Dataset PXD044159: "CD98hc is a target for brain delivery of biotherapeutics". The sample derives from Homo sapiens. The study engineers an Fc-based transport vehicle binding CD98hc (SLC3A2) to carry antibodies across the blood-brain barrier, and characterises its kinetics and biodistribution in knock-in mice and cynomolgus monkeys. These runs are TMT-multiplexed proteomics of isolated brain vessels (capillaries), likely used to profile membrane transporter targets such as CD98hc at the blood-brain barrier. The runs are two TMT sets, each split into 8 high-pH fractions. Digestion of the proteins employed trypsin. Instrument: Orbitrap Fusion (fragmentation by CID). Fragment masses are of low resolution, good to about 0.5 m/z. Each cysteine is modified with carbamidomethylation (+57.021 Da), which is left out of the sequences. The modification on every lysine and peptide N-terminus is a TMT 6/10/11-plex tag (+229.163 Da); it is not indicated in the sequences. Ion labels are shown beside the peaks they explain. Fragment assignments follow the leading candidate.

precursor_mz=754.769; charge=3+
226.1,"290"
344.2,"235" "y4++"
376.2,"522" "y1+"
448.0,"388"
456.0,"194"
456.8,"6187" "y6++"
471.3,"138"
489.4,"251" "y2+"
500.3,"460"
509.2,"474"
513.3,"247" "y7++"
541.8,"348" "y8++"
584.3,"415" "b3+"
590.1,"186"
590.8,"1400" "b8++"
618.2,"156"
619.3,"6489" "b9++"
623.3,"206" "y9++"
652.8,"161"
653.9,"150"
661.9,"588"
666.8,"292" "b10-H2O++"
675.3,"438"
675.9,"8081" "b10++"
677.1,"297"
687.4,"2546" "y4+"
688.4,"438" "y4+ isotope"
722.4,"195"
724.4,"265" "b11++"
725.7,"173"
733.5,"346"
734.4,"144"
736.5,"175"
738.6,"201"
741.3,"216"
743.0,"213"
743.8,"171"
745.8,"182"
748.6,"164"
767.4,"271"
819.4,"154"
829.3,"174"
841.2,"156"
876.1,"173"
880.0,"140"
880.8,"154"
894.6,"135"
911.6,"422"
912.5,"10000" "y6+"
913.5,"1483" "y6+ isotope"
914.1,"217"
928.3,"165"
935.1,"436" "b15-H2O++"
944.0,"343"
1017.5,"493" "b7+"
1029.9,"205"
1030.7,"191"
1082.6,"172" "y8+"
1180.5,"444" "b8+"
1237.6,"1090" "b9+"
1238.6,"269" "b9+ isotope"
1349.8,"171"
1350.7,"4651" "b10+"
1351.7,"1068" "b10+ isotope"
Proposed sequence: QILTCTAYGIPQPTIK [99%]
Mods: only the fixed ones
Molecular formula: C97[13C]8H174N22[15N]2O28S
Monoisotopic mass: 2261.2859 Da
Matched intensity: 84%
Bonds covered: 9 of 15
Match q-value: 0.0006
Residues the ladder does not order: Q1-L3, T4-A7, P13-T14